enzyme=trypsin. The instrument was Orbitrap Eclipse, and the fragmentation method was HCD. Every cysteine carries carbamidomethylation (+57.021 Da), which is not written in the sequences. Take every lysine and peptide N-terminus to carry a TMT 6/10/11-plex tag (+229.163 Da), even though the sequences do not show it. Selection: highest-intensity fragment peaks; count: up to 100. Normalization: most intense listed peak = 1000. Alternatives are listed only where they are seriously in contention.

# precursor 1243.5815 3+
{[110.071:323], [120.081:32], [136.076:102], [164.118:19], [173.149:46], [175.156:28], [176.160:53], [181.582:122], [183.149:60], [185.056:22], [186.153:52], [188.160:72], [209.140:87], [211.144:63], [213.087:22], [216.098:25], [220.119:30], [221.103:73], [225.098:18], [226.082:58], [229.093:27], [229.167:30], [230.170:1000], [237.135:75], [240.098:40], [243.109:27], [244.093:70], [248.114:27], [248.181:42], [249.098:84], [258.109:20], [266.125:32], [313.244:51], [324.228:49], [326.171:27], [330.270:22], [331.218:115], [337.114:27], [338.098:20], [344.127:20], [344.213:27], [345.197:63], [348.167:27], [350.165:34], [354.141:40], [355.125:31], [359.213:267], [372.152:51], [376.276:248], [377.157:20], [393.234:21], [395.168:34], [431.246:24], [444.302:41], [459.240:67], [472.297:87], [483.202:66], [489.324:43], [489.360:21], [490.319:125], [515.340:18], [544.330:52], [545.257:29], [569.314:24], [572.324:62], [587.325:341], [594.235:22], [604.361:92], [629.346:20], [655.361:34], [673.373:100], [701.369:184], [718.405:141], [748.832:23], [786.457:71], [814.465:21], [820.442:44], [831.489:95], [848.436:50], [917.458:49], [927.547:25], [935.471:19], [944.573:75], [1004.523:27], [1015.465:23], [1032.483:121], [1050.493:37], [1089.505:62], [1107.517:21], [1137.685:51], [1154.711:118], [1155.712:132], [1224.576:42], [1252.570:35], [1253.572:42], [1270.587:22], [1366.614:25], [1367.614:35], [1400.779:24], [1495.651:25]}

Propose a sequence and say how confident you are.
1) ELDNFS[Phospho]DGYNEQNEQHVMDPILLNNNK - 85%
2) ELDNFSDGY[Phospho]NEQNEQHVMDPILLNNNK - 15%

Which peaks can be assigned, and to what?
immonium H at 110.071, immonium F at 120.081, immonium Y at 136.076, int PI-CO at 183.149, int HV-CO at 209.140, int PI at 211.144, int DP at 213.087, int NE-CO at 216.098, int NE-H2O at 226.082, int NN at 229.093, intact tag at 230.170, int HV at 237.135, int EQ-H2O at 240.098, int QN at 243.109, int NE at 244.093, int EQ at 258.109, int QH at 266.125, int PIL at 324.228, int DPI at 326.171, a1+ at 331.218, int MDP at 344.127, int NEQ-H2O at 354.141, b1+ at 359.213, int NEQ at 372.152, y1+ at 376.276, int EQH-H2O at 377.157, int EQH at 395.168, a2+ at 444.302, b2+ at 472.297, int HVMD at 483.202, y2+ at 490.319, b3-H2O+ at 569.314, b3+ at 587.325, y3+ at 604.361, a4+ at 673.373, b4+ at 701.369, y4+ at 718.405, y5-NH3+ at 814.465, a5+ at 820.442, y5+ at 831.489, b5+ at 848.436, b6-H3PO4+ at 917.458, y6-NH3+ at 927.547, y6+ at 944.573, y15++ at 1004.523, b7-H3PO4+ at 1032.483, b8-H3PO4+ at 1089.505, y8-NH3+ at 1137.685, y8+ at 1154.711, y8+ 13C at 1155.712, b9-H3PO4+ at 1252.570, b9-H3PO4+ 13C at 1253.572, b10-H3PO4+ at 1366.614, b10-H3PO4+ 13C at 1367.614, y10+ at 1400.779, b11-H3PO4+ at 1495.651

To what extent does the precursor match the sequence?
With a calculated m/z of 1243.5816, the error comes to -0.1 ppm.